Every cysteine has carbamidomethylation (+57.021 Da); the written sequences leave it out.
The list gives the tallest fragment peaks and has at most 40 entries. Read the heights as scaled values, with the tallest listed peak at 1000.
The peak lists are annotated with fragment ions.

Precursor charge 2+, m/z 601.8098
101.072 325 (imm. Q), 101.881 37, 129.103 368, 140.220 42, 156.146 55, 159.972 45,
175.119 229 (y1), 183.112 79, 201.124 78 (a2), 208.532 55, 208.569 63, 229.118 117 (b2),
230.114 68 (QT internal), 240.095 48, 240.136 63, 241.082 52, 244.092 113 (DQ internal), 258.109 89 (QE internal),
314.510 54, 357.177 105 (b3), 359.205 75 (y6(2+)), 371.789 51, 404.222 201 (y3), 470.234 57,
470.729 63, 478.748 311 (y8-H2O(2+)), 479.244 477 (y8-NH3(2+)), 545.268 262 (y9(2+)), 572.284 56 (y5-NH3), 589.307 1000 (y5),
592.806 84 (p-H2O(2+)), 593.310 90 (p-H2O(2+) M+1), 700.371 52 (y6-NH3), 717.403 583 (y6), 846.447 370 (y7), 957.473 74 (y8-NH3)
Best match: LDQEKGQTQR (confidence 99%)
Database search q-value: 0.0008; Source protein: Mitochondrial Rho GTPase 2 (RHOT2, Q8IXI1)

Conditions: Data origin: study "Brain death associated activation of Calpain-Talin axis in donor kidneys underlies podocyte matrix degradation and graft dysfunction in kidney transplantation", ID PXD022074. Source species: Homo sapiens. The sample: run type: fraction series; material: kidney cortex biopsy, pooled; fraction: gel slice 10. Protease for the digest: trypsin. Measured on Q Exactive HF.